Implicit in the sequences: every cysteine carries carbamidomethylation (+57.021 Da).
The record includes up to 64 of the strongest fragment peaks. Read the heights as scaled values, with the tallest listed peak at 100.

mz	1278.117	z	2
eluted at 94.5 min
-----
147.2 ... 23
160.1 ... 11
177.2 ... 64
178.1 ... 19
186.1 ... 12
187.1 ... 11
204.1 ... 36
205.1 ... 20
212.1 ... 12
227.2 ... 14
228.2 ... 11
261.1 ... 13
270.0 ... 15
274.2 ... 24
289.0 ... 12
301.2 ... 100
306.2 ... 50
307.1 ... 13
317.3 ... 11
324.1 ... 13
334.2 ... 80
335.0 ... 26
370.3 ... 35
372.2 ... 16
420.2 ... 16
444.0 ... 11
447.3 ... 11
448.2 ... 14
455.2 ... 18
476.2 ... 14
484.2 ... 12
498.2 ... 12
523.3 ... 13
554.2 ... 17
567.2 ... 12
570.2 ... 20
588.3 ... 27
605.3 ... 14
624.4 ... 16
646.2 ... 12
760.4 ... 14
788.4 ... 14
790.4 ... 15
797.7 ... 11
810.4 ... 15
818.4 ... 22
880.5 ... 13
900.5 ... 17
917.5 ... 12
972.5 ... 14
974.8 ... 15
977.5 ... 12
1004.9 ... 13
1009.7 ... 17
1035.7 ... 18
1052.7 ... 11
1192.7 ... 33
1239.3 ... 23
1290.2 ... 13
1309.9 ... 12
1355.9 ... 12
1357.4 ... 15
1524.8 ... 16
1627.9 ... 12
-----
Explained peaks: 301.2 -> y3, 334.2 -> b3, 177.2 -> a2, 306.2 -> a3, 204.1 -> y2, 1192.7 -> y12, 588.3 -> y6, 147.2 -> y1, 372.2 -> y4, 788.4 -> a8, 972.5 -> y10, 186.1 -> y2-18, 447.3 -> b4
Proposed peptide: GFEIPTNGLSEFAGYGDLVESAPGK 90%
PTMs: none
Calculated mass: 2554.2227 Da
Backbone bonds with an ion: 9 of 24
Observed mass: 2554.219 Da

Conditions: Enzymatic digestion was performed using trypsin. Dissociation method: HCD. The fragment scans are low resolution (about ±0.5 m/z).